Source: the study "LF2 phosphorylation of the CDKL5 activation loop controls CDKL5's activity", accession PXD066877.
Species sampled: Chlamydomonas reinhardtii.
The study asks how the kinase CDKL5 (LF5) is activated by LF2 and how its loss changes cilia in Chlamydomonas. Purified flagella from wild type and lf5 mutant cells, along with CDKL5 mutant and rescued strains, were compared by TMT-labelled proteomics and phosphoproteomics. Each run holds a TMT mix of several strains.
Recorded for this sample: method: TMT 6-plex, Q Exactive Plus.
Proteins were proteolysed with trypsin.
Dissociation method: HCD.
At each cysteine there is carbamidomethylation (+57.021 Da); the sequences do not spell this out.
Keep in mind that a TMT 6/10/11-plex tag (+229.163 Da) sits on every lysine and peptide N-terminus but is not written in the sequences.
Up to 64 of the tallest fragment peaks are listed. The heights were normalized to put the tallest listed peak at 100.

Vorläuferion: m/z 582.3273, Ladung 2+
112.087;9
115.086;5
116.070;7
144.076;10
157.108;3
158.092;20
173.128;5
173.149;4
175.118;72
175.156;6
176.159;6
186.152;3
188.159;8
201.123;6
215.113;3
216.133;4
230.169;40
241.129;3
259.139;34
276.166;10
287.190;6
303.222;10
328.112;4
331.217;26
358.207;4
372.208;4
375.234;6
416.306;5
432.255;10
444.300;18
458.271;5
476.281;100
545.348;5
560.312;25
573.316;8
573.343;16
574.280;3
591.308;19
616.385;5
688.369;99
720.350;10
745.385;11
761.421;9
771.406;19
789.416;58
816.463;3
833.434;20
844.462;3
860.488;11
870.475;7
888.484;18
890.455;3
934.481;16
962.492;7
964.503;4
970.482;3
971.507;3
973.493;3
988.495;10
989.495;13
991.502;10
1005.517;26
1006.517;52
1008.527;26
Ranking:
#1 TIEDTVTR (secure, 99%)
Formula: C46[13C]4H87N12[15N]O18; Precursor error: +0.3 ppm; Intensity explained: 69%; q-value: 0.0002; Order not fixed by the main ion series: none
Peaks accounted for:
m/z 175.12: y1
m/z 276.17: y2
m/z 375.23: y3
m/z 476.28: y4
m/z 591.31: y5
m/z 720.35: y6
m/z 833.43: y7
m/z 331.22: b1
m/z 444.30: b2
m/z 573.34: b3
m/z 688.37: b4
m/z 789.42: b5
m/z 888.48: b6
m/z 157.11: y1-H2O
m/z 158.09: y1-NH3
m/z 259.14: y2-NH3
m/z 358.21: y3-NH3
m/z 458.27: y4-H2O
m/z 574.28: y5-NH3
m/z 771.41: b5-H2O
m/z 870.48: b6-H2O
m/z 303.22: a1
m/z 416.31: a2
m/z 545.35: a3
m/z 761.42: a5
m/z 860.49: a6
m/z 573.32: precursor-H2O^2+
m/z 173.13: internal-TV-CO
m/z 201.12: internal-TV
m/z 112.09: R-NH3 immonium
m/z 230.17: tag ion